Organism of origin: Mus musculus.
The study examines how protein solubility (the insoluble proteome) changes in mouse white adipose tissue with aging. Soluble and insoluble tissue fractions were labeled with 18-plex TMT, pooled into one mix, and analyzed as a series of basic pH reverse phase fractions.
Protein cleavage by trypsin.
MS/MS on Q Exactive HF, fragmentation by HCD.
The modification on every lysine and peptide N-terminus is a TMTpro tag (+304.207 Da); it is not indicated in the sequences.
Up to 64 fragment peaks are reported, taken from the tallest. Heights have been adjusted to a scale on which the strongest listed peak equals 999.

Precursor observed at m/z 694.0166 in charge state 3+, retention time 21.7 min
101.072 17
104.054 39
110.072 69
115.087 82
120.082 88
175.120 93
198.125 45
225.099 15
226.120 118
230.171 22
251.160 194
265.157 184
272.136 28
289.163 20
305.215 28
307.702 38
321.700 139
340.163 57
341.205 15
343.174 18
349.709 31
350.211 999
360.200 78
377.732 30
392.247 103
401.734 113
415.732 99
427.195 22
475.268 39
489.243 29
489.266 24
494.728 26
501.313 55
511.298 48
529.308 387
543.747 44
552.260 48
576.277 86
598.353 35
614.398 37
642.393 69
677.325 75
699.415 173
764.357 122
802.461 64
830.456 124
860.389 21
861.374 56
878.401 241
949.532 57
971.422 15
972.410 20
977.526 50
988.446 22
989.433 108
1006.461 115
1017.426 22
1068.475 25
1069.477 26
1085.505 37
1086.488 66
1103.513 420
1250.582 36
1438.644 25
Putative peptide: SHLGMFPQNSTSEANR 99%
Modifications: only the fixed ones | Chemical formula: C81[13C]7H139N25[15N]2O29S | Monoisotopic mass: 2079.0128 Da | Error: +7.3 ppm | Intensity explained: 87% | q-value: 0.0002 | From protein: Peptidyl-tRNA hydrolase 2, mitochondrial (Ptrh2, Q8R2Y8) | Position in protein: 35-50 | Neutral mass: 2079.028 Da | Order taken from the database: none
Assigned peaks:
| m/z | ion |
|---|---|
| 101.072 | imm(Q) |
| 104.054 | imm(M) |
| 110.072 | imm(H) |
| 120.082 | imm(F) |
| 175.120 | y1+ |
| 198.125 | int. PQ-CO |
| 226.120 | int. PQ |
| 265.157 | b2++ |
| 272.136 | y2-NH3+ |
| 289.163 | y2+ |
| 305.215 | tag ion |
| 321.700 | b3++ |
| 340.163 | int. PQN |
| 341.205 | b4-H2O++ |
| 343.174 | y3-NH3+ |
| 350.211 | b4++ |
| 360.200 | y3+ |
| 392.247 | b1+ |
| 415.732 | b5++ |
| 427.195 | int. PQNS |
| 489.243 | y4+ |
| 489.266 | b6++ |
| 494.728 | y9-H2O++ |
| 501.313 | a2+ |
| 511.298 | b2-H2O+ |
| 529.308 | b2+ |
| 543.747 | y10-NH3++ |
| 552.260 | y10++ |
| 576.277 | y5+ |
| 614.398 | a3+ |
| 642.393 | b3+ |
| 677.325 | y6+ |
| 699.415 | b4+ |
| 764.357 | y7+ |
| 802.461 | a5+ |
| 830.456 | b5+ |
| 860.389 | y8-H2O+ |
| 861.374 | y8-NH3+ |
| 878.401 | y8+ |
| 949.532 | a6+ |
| 977.526 | b6+ |
| 988.446 | y9-H2O+ |
| 989.433 | y9-NH3+ |
| 1006.461 | y9+ |
| 1085.505 | y10-H2O+ |
| 1086.488 | y10-NH3+ |
| 1103.513 | y10+ |
| 1250.582 | y11+ |
| 1438.644 | y13+ |